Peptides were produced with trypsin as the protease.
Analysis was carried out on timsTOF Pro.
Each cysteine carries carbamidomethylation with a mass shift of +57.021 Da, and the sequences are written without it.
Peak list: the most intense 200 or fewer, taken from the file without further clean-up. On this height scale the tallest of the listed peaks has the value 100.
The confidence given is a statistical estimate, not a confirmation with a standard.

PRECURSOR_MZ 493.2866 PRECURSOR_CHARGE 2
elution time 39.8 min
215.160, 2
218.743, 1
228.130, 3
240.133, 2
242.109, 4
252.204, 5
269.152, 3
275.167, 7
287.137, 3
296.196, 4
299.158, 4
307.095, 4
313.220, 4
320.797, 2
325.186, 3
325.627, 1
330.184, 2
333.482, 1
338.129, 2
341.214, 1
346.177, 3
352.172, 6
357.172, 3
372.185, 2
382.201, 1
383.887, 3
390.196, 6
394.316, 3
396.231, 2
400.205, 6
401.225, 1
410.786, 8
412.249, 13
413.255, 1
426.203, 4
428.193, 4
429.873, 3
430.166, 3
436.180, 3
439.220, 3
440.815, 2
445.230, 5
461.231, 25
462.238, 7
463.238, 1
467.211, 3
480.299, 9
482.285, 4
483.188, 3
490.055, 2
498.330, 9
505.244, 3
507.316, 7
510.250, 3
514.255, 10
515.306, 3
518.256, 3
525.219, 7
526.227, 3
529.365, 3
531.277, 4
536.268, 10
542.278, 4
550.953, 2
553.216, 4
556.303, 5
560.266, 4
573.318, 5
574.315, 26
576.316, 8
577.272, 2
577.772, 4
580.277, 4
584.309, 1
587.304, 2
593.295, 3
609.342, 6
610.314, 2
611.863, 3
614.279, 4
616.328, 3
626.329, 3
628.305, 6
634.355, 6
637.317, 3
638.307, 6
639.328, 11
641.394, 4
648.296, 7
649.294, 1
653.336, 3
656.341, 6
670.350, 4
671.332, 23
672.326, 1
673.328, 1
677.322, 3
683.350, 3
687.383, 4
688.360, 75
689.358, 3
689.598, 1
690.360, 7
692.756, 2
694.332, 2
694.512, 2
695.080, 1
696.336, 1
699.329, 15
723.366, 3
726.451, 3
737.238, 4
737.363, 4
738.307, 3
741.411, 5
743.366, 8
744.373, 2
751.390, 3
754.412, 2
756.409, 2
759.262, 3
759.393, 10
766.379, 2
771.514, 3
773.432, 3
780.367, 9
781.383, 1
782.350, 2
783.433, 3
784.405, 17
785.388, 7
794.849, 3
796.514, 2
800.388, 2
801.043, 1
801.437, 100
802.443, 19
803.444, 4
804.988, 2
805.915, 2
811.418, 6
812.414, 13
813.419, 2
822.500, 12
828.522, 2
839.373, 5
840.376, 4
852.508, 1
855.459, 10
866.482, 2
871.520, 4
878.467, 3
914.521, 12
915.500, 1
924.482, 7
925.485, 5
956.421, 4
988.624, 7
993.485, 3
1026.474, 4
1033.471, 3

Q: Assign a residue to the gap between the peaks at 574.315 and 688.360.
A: Peak-to-peak difference 114.045; matches asparagine (N), residue mass 114.043.

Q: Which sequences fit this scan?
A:
1) AIINLADGAK: 0.99

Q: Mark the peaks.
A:
internal-IN: 228.130
y3: 275.167
internal-IIN: 341.214
internal-LADG: 357.172
y4-H2O: 372.185
y4: 390.196
y8 2+: 401.225
b4: 412.249
b4 M+1: 413.255
y5: 461.231
y5 M+1: 462.238
y5 M+2: 463.238
b5-H2O: 507.316
y6-H2O: 556.303
y6: 574.315
y7-H2O: 670.350
y7-NH3: 671.332
y7: 688.360
y7 M+1: 689.358
b8-NH3: 751.390
y8-H2O: 783.433
y8-NH3: 784.405
y8: 801.437
y8 M+1: 802.443
y8 M+2: 803.444
y9: 914.521

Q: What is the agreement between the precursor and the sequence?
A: The mass error is -1.8 ppm, as the calculated m/z is 493.2875.

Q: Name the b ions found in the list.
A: b4.